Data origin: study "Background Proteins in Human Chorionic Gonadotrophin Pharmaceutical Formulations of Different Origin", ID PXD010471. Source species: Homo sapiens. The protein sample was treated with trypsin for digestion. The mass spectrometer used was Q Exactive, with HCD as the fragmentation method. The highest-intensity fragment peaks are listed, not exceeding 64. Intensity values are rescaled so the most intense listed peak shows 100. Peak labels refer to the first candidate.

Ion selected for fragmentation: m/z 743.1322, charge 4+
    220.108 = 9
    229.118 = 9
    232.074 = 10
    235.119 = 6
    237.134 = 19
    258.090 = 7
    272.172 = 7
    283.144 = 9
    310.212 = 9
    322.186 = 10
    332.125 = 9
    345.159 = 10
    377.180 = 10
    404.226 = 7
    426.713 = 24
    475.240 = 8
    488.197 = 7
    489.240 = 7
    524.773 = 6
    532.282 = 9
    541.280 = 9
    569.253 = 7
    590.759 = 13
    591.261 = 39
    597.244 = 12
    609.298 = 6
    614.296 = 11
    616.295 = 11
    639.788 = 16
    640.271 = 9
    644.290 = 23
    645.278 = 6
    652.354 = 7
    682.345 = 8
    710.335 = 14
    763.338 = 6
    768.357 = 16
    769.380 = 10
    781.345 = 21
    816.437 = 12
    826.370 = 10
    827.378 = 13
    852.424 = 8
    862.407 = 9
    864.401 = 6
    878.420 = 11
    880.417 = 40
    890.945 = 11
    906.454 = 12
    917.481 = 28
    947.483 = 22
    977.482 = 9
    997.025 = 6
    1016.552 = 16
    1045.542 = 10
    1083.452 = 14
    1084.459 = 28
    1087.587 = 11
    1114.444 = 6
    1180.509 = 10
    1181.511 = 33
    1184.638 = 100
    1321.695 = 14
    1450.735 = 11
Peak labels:
229.12  internal VE
232.07  internal CQ
235.12  internal HP
237.13  b2
310.21  internal PVI
345.16  internal ICQ
404.23  y3
488.20  internal KEDD
489.24  b9++
532.28  y4
541.28  internal PVICQ
609.30  b5
652.35  y12-H2O++
763.34  b7-H2O
781.35  b7
816.44  y7
852.42  a8
862.41  b8-H2O
880.42  b8
890.95  y16++
917.48  y8
947.48  y17++
977.48  b9
997.03  y18++
1016.55  y9
1045.54  y19++
1087.59  y10
1184.64  y11
1321.70  y12
1450.74  y13
Likeliest peptide: VHKEDDGVPVICQVEHPAVTGNLQTQR [high, 99%]
Chemical formula: C126H205N39O42S; Calculated monoisotopic mass: 2968.4825 Da; Explained intensity: 51%; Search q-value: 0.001; Protein match: Cell adhesion molecule 1 (CADM1, Q9BY67); Neutral mass: 2968.500 Da; Residues whose order the peaks leave open: V1-H2, K3-D5, D6-G7, C12-V14, G21-L23, T25-R27